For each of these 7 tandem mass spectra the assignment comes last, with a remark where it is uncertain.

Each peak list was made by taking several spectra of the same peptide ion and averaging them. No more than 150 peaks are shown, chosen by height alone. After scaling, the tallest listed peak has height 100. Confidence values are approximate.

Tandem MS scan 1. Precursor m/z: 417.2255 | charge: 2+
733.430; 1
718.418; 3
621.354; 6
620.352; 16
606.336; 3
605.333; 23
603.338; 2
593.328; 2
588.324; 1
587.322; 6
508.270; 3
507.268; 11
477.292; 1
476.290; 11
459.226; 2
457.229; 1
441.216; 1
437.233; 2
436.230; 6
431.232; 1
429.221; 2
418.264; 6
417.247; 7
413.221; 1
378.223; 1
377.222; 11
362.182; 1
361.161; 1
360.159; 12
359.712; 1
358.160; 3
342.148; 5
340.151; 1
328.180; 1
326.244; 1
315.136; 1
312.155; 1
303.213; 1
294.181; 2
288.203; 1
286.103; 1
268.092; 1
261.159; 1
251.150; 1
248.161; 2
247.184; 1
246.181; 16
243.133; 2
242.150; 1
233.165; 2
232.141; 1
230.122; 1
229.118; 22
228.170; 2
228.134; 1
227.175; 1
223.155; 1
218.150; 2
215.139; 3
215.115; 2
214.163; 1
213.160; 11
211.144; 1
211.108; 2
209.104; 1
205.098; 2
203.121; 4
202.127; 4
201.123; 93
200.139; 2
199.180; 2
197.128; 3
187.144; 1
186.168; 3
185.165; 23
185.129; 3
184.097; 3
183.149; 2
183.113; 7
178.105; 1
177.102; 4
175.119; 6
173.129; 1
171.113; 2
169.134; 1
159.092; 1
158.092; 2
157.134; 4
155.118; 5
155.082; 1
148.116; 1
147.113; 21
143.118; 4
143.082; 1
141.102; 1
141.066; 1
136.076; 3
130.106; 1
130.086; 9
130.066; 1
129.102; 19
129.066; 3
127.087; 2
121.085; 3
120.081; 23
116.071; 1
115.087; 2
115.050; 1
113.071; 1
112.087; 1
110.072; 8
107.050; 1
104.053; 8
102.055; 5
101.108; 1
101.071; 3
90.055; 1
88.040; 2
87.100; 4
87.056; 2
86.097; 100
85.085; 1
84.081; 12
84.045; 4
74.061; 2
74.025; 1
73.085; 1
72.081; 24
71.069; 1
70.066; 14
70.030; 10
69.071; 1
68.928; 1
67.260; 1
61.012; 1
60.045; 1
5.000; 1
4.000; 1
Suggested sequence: N[Deamidated]LEVMVK
Reliability: 99%
Calculated mass: 832.4364 Da
Taxon: Escherichia coli
Peaks accounted for: 72.081 is imm V; 73.085 is imm V isotope; 84.045 is imm E-H2O; 84.081 is imm K-NH3; 85.085 is imm K-NH3 isotope; 86.097 is imm L/I; 87.100 is imm L/I isotope; 88.040 is a1+; 101.108 is imm K; 102.055 is imm E; 104.053 is imm M; 129.102 is y1-H2O+; 130.086 is y1-NH3+; 130.106 is y1-H2O+ isotope; 147.113 is y1+; 148.116 is y1+ isotope; 201.123 is a2+; 202.127 is a2+ isotope; 211.108 is b2-H2O+; 215.139 is LE-CO internal; 228.170 is y2-H2O+; 229.118 is b2+; 230.122 is b2+ isotope; 243.133 is LE internal; 246.181 is y2+; 247.184 is y2+ isotope; 340.151 is b3-H2O+; 342.148 is EVM-H2O internal; 358.160 is b3+; 359.712 is y6++; 360.159 is EVM internal; 361.161 is EVM internal isotope; 377.222 is y3+; 378.223 is y3+ isotope; 457.229 is b4+; 459.226 is EVMV internal; 476.290 is y4+; 477.292 is y4+ isotope; 587.322 is y5-H2O+; 588.324 is y5-H2O+ isotope; 605.333 is y5+; 606.336 is y5+ isotope; 718.418 is y6+

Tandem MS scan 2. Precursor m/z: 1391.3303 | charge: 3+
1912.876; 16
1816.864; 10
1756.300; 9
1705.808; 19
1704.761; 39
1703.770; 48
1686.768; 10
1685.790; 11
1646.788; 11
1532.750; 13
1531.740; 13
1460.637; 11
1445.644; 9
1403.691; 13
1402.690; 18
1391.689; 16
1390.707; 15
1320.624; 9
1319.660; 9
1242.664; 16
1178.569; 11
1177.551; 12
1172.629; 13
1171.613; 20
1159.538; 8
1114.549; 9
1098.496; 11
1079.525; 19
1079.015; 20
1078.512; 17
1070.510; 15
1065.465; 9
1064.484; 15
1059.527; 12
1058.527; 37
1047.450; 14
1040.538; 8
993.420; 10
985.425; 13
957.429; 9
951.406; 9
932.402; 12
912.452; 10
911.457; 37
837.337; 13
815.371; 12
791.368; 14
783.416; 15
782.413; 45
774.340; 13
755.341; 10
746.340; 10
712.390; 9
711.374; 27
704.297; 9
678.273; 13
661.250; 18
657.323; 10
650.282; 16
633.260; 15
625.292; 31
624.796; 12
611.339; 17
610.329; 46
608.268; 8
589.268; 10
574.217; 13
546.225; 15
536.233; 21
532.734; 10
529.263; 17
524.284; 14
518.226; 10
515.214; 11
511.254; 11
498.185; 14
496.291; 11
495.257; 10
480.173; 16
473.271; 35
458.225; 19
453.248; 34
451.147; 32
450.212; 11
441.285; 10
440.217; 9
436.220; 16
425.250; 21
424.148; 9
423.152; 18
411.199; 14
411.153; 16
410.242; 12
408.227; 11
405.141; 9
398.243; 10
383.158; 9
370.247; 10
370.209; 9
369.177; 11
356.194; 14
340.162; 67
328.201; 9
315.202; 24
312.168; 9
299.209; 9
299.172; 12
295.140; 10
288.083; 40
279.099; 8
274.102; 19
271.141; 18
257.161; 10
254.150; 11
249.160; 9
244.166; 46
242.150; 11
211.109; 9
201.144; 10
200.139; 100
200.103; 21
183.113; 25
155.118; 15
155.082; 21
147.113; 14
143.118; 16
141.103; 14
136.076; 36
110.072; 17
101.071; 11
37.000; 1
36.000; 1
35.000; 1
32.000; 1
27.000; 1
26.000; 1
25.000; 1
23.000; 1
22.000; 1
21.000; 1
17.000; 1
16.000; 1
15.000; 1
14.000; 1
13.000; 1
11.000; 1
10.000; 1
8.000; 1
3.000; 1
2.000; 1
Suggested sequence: NLN[Deamidated]GDYISDALAAQ[Deamidated]VGGIGIAPGAN[Deamidated]IGDEC[Carbamidomethyl]ALFEATHGTAPK
Reliability: 95%
Calculated mass: 4170.9692 Da
Taxon: Escherichia coli
Peaks accounted for: 110.072 is imm H; 136.076 is imm Y; 147.113 is y1+; 155.082 is PG internal; 200.139 is a2+; 201.144 is a2+ isotope; 211.109 is b2-NH3+; 242.150 is GIA internal; 244.166 is y2+; 274.102 is SDA internal; 279.099 is DY internal; 288.083 is N[Deamidated]GD internal; 315.202 is y3+; 356.194 is y7++; 383.158 is b4-NH3+; 398.243 is y4-H2O+; 451.147 is N[Deamidated]GDY internal; 473.271 is y5+; 498.185 is b5-NH3+; 511.254 is PGAN[Deamidated]IG internal; 515.214 is b5+; 610.329 is y6+; 611.339 is y6+ isotope; 650.282 is a6+; 661.250 is b6-NH3+; 678.273 is b6+; 711.374 is y7+; 712.390 is y7+ isotope; 774.340 is b7-NH3+; 782.413 is y8+; 783.416 is y8+ isotope; 791.368 is b7+; 815.371 is y15-NH3++; 911.457 is y9+; 912.452 is y9+ isotope; 957.429 is y18-H2O++; 993.420 is b9+; 1040.538 is y10-H2O+; 1047.450 is b10-NH3+; 1058.527 is y10+; 1059.527 is y10+ isotope; 1064.484 is b10+; 1070.510 is y21-NH3++; 1114.549 is y22++; 1159.538 is b11-H2O+; 1171.613 is y11+; 1172.629 is y11+ isotope; 1177.551 is b11+; 1178.569 is b11+ isotope; 1242.664 is y12+; 1402.690 is y13+; 1403.691 is y13+ isotope; 1531.740 is y14+; 1532.750 is y14+ isotope; 1646.788 is y15+; 1685.790 is y16-H2O+; 1686.768 is y16-NH3+; 1703.770 is y16+; 1704.761 is y16+ isotope; 1816.864 is y17+

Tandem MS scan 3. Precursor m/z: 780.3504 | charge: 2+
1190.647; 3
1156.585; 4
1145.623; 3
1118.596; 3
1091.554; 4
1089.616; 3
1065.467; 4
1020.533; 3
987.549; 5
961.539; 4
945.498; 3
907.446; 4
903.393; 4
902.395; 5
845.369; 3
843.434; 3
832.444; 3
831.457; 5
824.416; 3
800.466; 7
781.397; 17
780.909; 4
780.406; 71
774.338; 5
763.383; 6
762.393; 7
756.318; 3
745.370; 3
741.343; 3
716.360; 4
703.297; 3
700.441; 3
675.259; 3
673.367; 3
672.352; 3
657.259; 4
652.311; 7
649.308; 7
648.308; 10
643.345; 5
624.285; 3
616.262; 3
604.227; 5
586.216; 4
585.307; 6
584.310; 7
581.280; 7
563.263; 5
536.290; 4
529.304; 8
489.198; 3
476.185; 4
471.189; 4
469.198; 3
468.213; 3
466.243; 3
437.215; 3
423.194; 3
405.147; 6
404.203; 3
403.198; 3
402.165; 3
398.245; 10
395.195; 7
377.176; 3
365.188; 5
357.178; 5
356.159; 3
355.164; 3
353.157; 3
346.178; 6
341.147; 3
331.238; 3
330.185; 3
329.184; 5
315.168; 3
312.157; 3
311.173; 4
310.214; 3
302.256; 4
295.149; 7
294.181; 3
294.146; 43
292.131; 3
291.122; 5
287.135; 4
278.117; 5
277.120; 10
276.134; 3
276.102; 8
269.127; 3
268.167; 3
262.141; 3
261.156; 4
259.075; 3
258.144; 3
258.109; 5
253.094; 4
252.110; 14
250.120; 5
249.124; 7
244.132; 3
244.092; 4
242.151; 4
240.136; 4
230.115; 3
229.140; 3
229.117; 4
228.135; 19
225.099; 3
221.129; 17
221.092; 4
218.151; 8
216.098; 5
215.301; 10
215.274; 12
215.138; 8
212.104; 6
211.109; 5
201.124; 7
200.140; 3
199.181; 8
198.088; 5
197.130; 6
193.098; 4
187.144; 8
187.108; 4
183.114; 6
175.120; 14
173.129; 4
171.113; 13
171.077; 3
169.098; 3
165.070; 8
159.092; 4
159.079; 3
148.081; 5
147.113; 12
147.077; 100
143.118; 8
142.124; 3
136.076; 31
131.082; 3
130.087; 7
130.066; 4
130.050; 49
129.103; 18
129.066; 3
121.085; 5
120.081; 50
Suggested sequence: M[Oxidation]QEALM[Oxidation]SLMQM[Oxidation]AK
Reliability: 40%
Runners-up: M[Oxidation]QEALMSLM[Oxidation]QM[Oxidation]AK (40%); M[Oxidation]QEALM[Oxidation]SLM[Oxidation]QMAK (10%)
The site of the modification is ambiguous.
Taxon: Escherichia coli
Peaks accounted for for the first candidate: 129.103 is y1-H2O+; 130.087 is y1-NH3+; 147.113 is y1+; 200.140 is y2-H2O+; 201.124 is y2-NH3+; 212.104 is b2-CH4SO+; 218.151 is y2+; 259.075 is b2-NH3+; 276.102 is b2+; 341.147 is b3-CH4SO+; 365.188 is y3+; 405.147 is b3+; 476.185 is b4+; 624.285 is y5+; 673.367 is y6-CH4SO+; 824.416 is y7+; 907.446 is y8-CH4SO+; 1020.533 is y9-CH4SO+; 1091.554 is y10-CH4SO+

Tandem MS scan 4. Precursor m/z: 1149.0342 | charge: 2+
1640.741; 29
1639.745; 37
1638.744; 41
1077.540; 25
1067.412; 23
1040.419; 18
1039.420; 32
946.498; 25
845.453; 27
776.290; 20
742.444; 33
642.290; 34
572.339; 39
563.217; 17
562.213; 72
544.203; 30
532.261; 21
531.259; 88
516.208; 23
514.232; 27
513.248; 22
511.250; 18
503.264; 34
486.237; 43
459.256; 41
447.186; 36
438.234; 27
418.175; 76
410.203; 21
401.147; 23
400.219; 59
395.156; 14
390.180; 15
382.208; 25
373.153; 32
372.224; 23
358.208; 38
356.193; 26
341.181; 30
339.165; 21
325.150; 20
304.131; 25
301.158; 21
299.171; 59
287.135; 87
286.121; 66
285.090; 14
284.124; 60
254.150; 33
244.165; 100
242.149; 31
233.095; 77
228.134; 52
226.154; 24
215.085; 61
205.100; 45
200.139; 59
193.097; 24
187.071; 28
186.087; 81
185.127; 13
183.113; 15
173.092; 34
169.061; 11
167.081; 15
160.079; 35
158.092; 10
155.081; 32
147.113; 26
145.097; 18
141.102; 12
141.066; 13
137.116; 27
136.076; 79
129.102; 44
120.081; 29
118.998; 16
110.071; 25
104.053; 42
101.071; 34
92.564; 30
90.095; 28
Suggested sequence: MTANLQPGEYDMTCGLLTNPK
Reliability: 99%
Calculated mass: 2296.0538 Da
Taxon: Escherichia coli
Peaks accounted for: 101.071 is imm Q; 104.053 is imm M; 129.102 is y1-H2O+; 136.076 is imm Y; 145.097 is TA-CO internal; 147.113 is y1+; 155.081 is PG internal; 158.092 is AN-CO internal; 169.061 is GE-H2O internal; 173.092 is TA internal; 186.087 is AN internal; 187.071 is GE internal; 200.139 is NL-CO internal; 205.100 is a2+; 215.085 is b2-H2O+; 226.154 is y2-H2O+; 228.134 is NL internal; 233.095 is b2+; 242.149 is LQ internal; 244.165 is y2+; 284.124 is PGE internal; 286.121 is b3-H2O+; 287.135 is TAN internal; 299.171 is ANL internal; 304.131 is b3+; 341.181 is y3-NH3+; 356.193 is NLQ internal; 358.208 is y3+; 390.180 is a4+; 400.219 is TANL internal; 401.147 is b4-NH3+; 418.175 is b4+; 447.186 is PGEY internal; 459.256 is y4+; 503.264 is a5+; 513.248 is b5-H2O+; 514.232 is b5-NH3+; 531.259 is b5+; 532.261 is b5+ isotope; 562.213 is PGEYD internal; 563.217 is PGEYD internal isotope; 572.339 is y5+; 642.290 is b6-NH3+; 742.444 is y7+; 845.453 is y8+; 946.498 is y9+; 1077.540 is y10+; 1638.744 is y15+; 1639.745 is y15+ isotope; 1640.741 is y15+ 2nd isotope

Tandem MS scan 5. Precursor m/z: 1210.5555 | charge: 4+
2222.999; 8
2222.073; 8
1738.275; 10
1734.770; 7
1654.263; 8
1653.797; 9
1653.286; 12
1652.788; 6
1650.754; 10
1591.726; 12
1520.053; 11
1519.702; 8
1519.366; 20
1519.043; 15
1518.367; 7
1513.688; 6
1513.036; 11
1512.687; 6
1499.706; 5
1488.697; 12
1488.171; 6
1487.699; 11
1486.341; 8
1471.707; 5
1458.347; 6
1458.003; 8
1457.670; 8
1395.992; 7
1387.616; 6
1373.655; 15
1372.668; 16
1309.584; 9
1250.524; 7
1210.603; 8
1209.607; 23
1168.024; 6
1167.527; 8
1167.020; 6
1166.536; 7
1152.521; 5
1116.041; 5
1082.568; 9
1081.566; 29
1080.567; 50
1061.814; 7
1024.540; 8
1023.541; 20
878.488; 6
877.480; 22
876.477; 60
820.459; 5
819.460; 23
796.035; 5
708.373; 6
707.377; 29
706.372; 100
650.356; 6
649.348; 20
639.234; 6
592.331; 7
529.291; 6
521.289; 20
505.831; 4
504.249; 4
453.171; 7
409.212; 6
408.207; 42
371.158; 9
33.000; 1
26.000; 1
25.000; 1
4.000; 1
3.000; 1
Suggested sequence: N[Deamidated]GNPSGEGFTSGVTNN[Deamidated]GRDALRQNGDGVGGSITYDYEGFGIGGAISSSK
Reliability: 35%
Runners-up: NGN[Deamidated]PSGEGFTSGVTNN[Deamidated]GRDALRQNGDGVGGSITYDYEGFGIGGAISSSK (10%); NGNPSGEGFTSGVTNN[Deamidated]GRDALRQN[Deamidated]GDGVGGSITYDYEGFGIGGAISSSK (10%); NGNPSGEGFTSGVTN[Deamidated]N[Deamidated]GRDALRQNGDGVGGSITYDYEGFGIGGAISSSK (10%)
The site of the modification is ambiguous.
Peaks accounted for for the first candidate: 371.158 is PSGE internal; 408.207 is y4+; 409.212 is y4+ isotope; 453.171 is b5-H2O+; 521.289 is y5+; 592.331 is y6+; 639.234 is b7-H2O+; 649.348 is y7+; 650.356 is y7+ isotope; 706.372 is y8+; 707.377 is y8+ isotope; 708.373 is y8+ 2nd isotope; 819.460 is y9+; 820.459 is y9+ isotope; 876.477 is y10+; 877.480 is y10+ isotope; 878.488 is y10+ 2nd isotope; 1023.541 is y11+; 1024.540 is y11+ isotope; 1080.567 is y12+; 1081.566 is y12+ isotope; 1082.568 is y12+ 2nd isotope; 1166.536 is b23++; 1167.020 is b23++ isotope; 1167.527 is y47++++; 1309.584 is b26++; 1372.668 is y14+; 1373.655 is y14+ isotope; 1387.616 is b28++; 1487.699 is y15+; 1488.171 is b31++; 1488.697 is y30++; 1518.367 is y46+++; 1650.754 is y16+; 1652.788 is y33++; 1653.286 is y33++ isotope; 1653.797 is y33++ 2nd isotope; 1734.770 is y17-NH3+; 2222.073 is y23+

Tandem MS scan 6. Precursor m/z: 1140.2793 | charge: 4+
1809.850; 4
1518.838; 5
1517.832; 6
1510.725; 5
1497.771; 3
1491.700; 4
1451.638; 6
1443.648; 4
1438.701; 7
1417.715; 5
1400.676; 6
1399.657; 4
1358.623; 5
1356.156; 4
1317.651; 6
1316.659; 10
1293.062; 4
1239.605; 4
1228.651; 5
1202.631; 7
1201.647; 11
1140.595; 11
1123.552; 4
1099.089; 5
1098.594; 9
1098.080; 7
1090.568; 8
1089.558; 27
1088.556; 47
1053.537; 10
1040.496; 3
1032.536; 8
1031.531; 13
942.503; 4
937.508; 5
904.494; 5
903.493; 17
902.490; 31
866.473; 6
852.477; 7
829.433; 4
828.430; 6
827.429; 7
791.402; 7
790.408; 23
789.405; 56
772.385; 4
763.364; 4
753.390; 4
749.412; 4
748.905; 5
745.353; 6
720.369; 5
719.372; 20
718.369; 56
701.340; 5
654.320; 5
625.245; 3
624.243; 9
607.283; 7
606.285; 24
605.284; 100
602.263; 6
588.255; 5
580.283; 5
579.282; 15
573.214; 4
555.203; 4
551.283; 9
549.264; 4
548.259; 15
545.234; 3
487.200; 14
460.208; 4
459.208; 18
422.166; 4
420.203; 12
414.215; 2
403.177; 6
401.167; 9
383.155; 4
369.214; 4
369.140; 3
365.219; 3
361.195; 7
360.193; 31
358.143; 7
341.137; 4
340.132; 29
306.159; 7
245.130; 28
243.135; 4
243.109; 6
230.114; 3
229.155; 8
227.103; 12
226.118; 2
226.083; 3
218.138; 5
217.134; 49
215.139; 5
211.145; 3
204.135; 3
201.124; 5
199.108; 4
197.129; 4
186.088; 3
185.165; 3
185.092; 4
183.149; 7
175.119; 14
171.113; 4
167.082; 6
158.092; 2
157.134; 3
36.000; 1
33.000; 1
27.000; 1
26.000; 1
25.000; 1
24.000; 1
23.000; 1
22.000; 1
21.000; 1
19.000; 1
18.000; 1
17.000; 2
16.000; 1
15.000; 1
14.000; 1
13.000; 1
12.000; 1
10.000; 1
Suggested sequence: NQN[Deamidated]TC[Carbamidomethyl]IN[Deamidated]QMPC[Carbamidomethyl]VSLGEPVERGDVLADGPSTDLGELALGQNMR
Reliability: 85%
Calculated mass: 4557.0880 Da
Taxon: Escherichia coli
Peaks accounted for: 158.092 is y1-NH3+; 167.082 is PS-H2O internal; 171.113 is LG internal; 175.119 is y1+; 185.092 is PS internal; 186.088 is GQ internal; 197.129 is PV internal; 199.108 is EP-CO internal; 201.124 is SL internal; 215.139 is EL-CO internal; 226.083 is b2-NH3+; 227.103 is EP internal; 243.109 is b2+; 243.135 is EL internal; 306.159 is y2+; 401.167 is PSTD internal; 403.177 is y3-NH3+; 420.203 is y3+; 548.259 is y4+; 549.264 is y4+ isotope; 588.255 is y5-NH3+; 605.284 is y5+; 606.285 is y5+ isotope; 607.283 is y5+ 2nd isotope; 654.320 is PVERGD internal; 701.340 is y6-NH3+; 718.369 is y6+; 719.372 is y6+ isotope; 720.369 is y6+ 2nd isotope; 772.385 is y7-NH3+; 789.405 is y7+; 790.408 is y7+ isotope; 791.402 is y7+ 2nd isotope; 902.490 is y8+; 903.493 is y8+ isotope; 904.494 is y8+ 2nd isotope; 1031.531 is y9+; 1032.536 is y9+ isotope; 1088.556 is y10+; 1089.558 is y10+ isotope; 1090.568 is y10+ 2nd isotope; 1201.647 is y11+; 1202.631 is y11+ isotope; 1316.659 is y12+; 1317.651 is y12+ isotope; 1400.676 is y13-NH3+; 1417.715 is y13+

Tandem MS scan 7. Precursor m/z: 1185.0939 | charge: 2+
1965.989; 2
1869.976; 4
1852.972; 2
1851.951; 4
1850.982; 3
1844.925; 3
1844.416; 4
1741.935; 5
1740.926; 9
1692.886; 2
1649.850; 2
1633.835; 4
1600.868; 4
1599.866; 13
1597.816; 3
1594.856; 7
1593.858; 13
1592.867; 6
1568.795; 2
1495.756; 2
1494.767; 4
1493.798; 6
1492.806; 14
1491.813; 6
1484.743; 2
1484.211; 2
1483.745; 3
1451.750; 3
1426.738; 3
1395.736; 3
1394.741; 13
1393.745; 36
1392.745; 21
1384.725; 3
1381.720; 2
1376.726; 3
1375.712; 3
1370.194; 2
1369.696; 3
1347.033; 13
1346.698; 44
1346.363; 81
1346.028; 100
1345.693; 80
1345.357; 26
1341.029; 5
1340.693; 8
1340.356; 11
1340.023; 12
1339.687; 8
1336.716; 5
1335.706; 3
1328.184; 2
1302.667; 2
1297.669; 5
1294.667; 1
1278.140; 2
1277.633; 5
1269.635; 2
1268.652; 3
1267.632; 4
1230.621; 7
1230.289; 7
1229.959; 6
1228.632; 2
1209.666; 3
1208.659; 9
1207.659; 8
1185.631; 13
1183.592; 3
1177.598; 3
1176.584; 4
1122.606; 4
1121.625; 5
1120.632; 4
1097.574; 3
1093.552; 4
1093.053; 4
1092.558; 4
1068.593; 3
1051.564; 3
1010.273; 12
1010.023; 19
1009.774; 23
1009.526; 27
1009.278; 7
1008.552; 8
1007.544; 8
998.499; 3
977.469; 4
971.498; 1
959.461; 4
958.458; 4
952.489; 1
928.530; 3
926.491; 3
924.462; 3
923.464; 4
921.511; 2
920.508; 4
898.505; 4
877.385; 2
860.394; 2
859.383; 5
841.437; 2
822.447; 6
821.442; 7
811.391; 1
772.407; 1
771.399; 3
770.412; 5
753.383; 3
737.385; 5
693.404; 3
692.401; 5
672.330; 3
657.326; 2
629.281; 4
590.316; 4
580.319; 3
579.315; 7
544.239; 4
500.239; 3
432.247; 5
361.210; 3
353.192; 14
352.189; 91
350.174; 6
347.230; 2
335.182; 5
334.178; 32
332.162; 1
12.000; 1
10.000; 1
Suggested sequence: M[Oxidation]QKDGTLQALSEKWFGADVTK
Reliability: 90%
Calculated mass: 2368.1733 Da
Taxon: Escherichia coli
Peaks accounted for: 347.230 is y3+; 590.316 is y6+; 737.385 is y7+; 923.464 is y8+; 924.462 is y8+ isotope; 1051.564 is y9+; 1176.584 is parent-NH3++; 1267.632 is y11+; 1268.652 is y11+ isotope; 1269.635 is y11+ 2nd isotope; 1451.750 is y13+; 1568.795 is b14-CH4SO+; 1692.886 is y15+; 1850.982 is y17+; 1965.989 is y18+

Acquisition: Source organism: Escherichia coli. These are HCD spectra.